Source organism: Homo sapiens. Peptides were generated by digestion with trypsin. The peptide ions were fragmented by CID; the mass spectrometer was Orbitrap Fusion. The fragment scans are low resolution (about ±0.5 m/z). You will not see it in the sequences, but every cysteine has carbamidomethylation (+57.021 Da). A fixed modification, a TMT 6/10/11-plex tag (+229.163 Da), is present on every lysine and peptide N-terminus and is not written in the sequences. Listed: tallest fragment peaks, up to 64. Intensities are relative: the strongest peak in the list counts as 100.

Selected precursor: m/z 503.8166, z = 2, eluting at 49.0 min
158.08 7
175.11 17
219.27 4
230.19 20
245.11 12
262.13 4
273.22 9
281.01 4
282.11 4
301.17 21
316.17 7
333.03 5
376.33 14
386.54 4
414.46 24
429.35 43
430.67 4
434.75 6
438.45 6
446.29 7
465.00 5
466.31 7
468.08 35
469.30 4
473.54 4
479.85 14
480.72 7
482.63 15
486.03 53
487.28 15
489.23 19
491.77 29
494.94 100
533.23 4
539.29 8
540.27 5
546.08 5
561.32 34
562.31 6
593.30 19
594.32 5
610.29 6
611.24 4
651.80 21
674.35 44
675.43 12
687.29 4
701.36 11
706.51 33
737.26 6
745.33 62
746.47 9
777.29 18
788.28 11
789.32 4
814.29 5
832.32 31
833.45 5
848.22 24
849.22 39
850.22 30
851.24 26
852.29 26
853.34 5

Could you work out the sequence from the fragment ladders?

The precursor is at m/z 503.8166, its charge is 2+, and its neutral mass is 1005.619 Da.

Reading the y ions from the C-terminus, with water plus a proton (19.018) as the start:
y1 175.11: +156.09 = R
y2 262.13: +87.02 = S
y3 333.03: +70.90 = A
y4 446.29: +113.26 = L/I
y5 593.30: +147.01 = F
y6 706.51: +113.21 = L/I
The last y ion falls 300.12 short of MH+, which corresponds to A with the terminal +229.16

For the b series, read from the N-terminus and start from a proton (1.007):
b1 301.17: +300.16 = A with the terminal +229.16
b2 414.46: +113.29 = L/I
b3 561.32: +146.86 = F
b4 674.35: +113.03 = L/I
b5 745.33: +70.98 = A
b6 832.32: +86.99 = S
From: last b ion; to: whole peptide (MH+ - H2O); difference: 156.30 = R

It matches ALFLASR, which is 1005.617 Da by calculation. The mass differences alone cannot distinguish L from I.

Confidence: secure
Peak identities:
* 175.11 = y(1)
* 262.13 = y(2)
* 333.03 = y(3)
* 446.29 = y(4)
* 593.30 = y(5)
* 706.51 = y(6)
* 301.17 = b(1)
* 414.46 = b(2)
* 561.32 = b(3)
* 674.35 = b(4)
* 745.33 = b(5)
* 832.32 = b(6)
* 158.08 = y(1)-NH3
* 245.11 = y(2)-NH3
* 316.17 = y(3)-NH3
* 273.22 = a(1)
* 533.23 = a(3)
* 494.94 = prec-H2O^2+
* 562.31 = b(3) isotope
* 594.32 = y(5) isotope
* 675.43 = b(4) isotope
* 746.47 = b(5) isotope
* 833.45 = b(6) isotope